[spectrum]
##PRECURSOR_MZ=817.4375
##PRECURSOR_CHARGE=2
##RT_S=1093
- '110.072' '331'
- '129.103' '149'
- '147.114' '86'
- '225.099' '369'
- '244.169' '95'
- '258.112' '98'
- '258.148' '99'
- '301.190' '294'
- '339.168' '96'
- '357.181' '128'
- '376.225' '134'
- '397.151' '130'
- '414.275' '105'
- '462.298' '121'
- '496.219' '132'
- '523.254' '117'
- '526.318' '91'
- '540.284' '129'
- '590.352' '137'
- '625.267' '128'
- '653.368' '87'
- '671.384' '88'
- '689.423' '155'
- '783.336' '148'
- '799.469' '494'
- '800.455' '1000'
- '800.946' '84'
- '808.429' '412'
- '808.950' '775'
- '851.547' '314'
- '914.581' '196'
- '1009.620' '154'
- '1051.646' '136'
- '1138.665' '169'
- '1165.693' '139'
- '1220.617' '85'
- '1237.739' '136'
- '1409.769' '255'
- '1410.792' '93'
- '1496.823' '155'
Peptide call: HSGDVEGTPGAVLIGPK 0.99
Mods: none; Calculated monoisotopic mass: 1632.8471 Da; Error: +8.1 ppm; Intensity explained: 45%; Bond coverage: 10 of 16; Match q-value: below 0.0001; Protein: Phosphate propanoyltransferase (DEACI_0805, A0A8S0XCS4); Position in protein: 110-126; Neutral mass: 1632.860 Da; Residues the ladder does not order: G3-D4, G7-T8, P9-L13
Marked peaks: 147.114 [y1] | 244.169 [y2] | 301.190 [y3] | 414.275 [y4] | 851.547 [y9] | 1009.620 [y11] | 1138.665 [y12] | 1237.739 [y13] | 1409.769 [y15] | 1496.823 [y16] | 225.099 [b2] | 397.151 [b4] | 496.219 [b5] | 625.267 [b6] | 783.336 [b8] | 1220.617 [b13] | 129.103 [y1-H2O] | 808.429 [prec-H2O^2] | 110.072 [H immonium]

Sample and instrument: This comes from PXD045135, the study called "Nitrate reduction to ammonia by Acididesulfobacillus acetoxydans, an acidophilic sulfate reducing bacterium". Taxon: Acididesulfobacillus acetoxydans. Sample conditions: strain: DSM 29876; material: cells; medium: anoxic basal medium with glycerol and yeast extract; time: mid-exponential phase; treatment: nitrate as electron acceptor (20 mM nitrate). The sample was digested using trypsin. Instrument used: Orbitrap Exploris 480. Fragmentation used: HCD.